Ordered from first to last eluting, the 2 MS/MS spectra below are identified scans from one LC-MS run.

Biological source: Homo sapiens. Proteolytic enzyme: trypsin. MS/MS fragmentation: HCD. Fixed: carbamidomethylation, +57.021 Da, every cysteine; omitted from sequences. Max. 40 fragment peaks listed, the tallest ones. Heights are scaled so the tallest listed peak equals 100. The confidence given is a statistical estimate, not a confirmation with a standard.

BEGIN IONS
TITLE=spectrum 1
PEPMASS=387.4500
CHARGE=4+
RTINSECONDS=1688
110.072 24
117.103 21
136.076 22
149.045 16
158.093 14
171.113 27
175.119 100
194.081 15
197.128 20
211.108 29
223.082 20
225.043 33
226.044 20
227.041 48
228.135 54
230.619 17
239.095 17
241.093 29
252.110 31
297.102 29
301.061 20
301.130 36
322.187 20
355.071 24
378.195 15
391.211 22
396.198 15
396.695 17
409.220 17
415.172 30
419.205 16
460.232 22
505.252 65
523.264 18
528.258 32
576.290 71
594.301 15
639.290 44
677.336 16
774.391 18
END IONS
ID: VQIYHNPTANSFR
Est. probability: 99%
Fragment annotation: imm H 110.072, imm Y 136.076, y1-NH3 158.093, y1 175.119, b2-NH3 211.108, b2 228.135, int HN 252.110, int YH 301.130, y2 322.187, b6++ 378.195, y3-H2O 391.211, y3 409.220, int YHN 415.172, y4-H2O 505.252, y4 523.264, int IYHN 528.258, y5-H2O 576.290, y5 594.301, y6-H2O 677.336, y7-H2O 774.391

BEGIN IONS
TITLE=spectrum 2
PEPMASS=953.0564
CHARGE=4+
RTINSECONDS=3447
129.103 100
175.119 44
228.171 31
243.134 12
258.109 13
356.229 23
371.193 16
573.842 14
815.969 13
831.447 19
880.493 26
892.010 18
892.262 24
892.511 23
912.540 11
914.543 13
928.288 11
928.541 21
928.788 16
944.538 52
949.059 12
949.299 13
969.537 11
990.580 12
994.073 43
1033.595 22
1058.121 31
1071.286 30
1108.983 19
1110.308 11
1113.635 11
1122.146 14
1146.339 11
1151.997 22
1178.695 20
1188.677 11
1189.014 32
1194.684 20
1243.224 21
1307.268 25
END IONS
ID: VKQELLEEVKKELQKVKEEIIEAFVQELRKR
Est. probability: 99%
Fragment annotation: y1 175.119, b2 228.171, int EL 243.134, int QE 258.109, b3 356.229, int QEL 371.193, y9++ 573.842, y13++ 815.969, y14++ 880.493, y22+++ 914.543, y30++++ 928.288, y30++++ iso1 928.541, y30++++ iso2 928.788, y15++ 944.538, b8 969.537, y24+++ 990.580, y16++ 994.073, y25+++ 1033.595, y17++ 1058.121, y26+++ 1071.286, y27+++ 1108.983, y18-NH3++ 1113.635, y18++ 1122.146, y28+++ 1151.997, y19++ 1178.695, y29+++ 1194.684, y20++ 1243.224, y21++ 1307.268